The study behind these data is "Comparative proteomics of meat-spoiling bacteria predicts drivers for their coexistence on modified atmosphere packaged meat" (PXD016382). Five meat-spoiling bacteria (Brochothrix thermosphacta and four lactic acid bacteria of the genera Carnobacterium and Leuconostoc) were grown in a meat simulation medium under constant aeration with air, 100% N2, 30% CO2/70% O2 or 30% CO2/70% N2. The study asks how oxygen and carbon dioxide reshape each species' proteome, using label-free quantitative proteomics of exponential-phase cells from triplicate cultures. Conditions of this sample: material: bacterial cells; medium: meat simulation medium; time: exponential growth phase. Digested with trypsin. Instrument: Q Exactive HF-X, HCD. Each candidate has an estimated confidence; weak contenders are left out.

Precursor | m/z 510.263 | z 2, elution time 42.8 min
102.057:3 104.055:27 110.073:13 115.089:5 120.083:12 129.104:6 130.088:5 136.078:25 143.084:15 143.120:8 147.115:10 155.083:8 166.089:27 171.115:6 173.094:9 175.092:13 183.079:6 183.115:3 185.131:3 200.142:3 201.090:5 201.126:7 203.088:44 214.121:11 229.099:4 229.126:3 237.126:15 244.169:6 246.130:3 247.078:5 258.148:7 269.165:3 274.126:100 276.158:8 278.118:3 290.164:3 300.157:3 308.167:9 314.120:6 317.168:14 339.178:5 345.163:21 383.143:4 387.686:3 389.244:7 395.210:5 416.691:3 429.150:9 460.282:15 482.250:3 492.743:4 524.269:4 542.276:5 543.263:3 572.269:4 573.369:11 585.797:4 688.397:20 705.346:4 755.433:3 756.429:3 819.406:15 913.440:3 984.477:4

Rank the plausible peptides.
{"EAMDLALEK": "99%"}

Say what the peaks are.
a1 102.057, immonium M 104.055, y1-H2O 129.104, y1-NH3 130.088, y1 147.115, a2 173.094, b2-H2O 183.079, b2 201.090, y2-H2O 258.148, y2 276.158, DLA internal 300.157, b3-H2O 314.120, y3 389.244, b4-H2O 429.150, y4 460.282, y5 573.369, y6 688.397

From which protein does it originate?
Alpha-ketoacid dehydrogenase subunit beta (KII88_07215, A0AB35G0L2, Leuconostoc gelidum), residues 12 to 20; it is shared, with other genes numbering 1.

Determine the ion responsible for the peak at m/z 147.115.
m/z 147.115 is assigned as y1, that is, the last residue (K), charge 1+.

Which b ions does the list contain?
b2.